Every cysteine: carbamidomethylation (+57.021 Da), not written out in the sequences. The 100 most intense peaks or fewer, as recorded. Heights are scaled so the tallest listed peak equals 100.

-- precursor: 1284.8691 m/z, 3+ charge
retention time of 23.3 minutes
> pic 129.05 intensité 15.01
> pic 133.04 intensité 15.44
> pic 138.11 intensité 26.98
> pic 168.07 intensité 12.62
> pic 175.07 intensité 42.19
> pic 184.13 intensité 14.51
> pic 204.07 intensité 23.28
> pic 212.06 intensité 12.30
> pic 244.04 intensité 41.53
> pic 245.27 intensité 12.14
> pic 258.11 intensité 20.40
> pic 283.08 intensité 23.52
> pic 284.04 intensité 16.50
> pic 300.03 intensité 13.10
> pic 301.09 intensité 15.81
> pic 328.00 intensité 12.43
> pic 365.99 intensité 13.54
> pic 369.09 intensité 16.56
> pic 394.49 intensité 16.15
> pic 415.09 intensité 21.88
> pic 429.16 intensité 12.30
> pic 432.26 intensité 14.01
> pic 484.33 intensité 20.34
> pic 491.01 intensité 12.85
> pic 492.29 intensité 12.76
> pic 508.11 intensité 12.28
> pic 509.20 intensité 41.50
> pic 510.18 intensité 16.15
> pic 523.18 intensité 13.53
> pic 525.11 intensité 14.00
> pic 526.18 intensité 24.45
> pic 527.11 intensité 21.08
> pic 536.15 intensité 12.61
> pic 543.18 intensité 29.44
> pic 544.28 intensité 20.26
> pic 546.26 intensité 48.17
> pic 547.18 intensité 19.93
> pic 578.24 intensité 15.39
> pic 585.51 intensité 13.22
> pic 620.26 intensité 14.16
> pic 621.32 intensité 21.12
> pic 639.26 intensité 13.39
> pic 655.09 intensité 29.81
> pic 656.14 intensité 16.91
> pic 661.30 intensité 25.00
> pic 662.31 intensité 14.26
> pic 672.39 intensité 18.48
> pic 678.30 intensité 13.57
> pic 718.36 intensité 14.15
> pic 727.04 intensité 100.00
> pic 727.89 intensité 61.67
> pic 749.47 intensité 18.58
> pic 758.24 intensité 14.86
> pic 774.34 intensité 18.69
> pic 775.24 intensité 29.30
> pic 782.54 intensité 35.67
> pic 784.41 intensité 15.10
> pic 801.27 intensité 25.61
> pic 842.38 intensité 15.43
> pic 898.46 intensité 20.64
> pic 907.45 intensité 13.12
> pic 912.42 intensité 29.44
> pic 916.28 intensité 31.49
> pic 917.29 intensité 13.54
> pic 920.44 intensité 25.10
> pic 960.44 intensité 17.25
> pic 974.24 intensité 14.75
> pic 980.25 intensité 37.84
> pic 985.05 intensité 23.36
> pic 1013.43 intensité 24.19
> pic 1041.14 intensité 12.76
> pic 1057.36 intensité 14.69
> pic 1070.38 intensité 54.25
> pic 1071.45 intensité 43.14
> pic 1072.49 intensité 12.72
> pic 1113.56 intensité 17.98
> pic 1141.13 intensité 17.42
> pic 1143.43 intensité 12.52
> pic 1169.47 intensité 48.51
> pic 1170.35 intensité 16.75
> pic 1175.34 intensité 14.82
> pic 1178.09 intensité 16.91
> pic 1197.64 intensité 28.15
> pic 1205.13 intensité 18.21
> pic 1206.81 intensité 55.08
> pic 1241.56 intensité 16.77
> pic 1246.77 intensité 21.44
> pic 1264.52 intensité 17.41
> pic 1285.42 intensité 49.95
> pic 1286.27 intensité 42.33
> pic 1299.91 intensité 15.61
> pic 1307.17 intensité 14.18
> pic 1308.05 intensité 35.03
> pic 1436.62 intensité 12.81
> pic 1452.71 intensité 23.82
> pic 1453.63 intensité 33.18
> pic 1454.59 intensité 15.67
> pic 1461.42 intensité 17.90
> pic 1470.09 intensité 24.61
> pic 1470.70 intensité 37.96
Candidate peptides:
- DQGNQEQ[Deamidated]DPNISNGEEEEEKEPGEVGTHNDNQER (confidence 60%)
- DQGNQ[Deamidated]EQDPNISNGEEEEEKEPGEVGTHNDNQER (confidence 30%)
- DQGNQEQDPNISN[Deamidated]GEEEEEKEPGEVGTHNDNQER (confidence 5%)
Source protein: SPARC-like protein 1 (SPARCL1, Q14515)
Organism: Homo sapiens
Neutral mass: 3851.585 Da
Peak annotations, taking the likeliest candidate: 175.07 (y(1)) | 244.04 (b(2)) | 283.08 (b(3)-H2O) | 301.09 (b(3)) | 415.09 (b(4)) | 432.26 (y(3)) | 525.11 (b(5)-H2O) | 526.18 (b(5)-NH3) | 543.18 (b(5)) | 546.26 (y(4)) | 547.18 (y(4) 13C) | 661.30 (y(5)) | 662.31 (y(5) 13C) | 678.30 (y(12)++) | 727.04 (y(13)++) | 758.24 (y(6)-NH3) | 775.24 (y(6)) | 801.27 (b(7)) | 912.42 (y(7)) | 916.28 (b(8)) | 917.29 (b(8) 13C) | 1013.43 (y(8)) | 1070.38 (y(9)) | 1071.45 (y(9) 13C) | 1113.56 (y(19)++) | 1169.47 (y(10)) | 1170.35 (y(10) 13C) | 1178.09 (y(20)++) | 1206.81 (y(21)++) | 1307.17 (y(23)++) | 1452.71 (y(13))

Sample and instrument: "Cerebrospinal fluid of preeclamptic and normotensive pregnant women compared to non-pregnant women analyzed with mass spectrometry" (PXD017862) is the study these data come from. The sample was taken from Homo sapiens. enzyme=trypsin. Peptides were fragmented with HCD and the spectra were recorded on Orbitrap Fusion Lumos. MS2 resolution: low (0.5 m/z tolerance).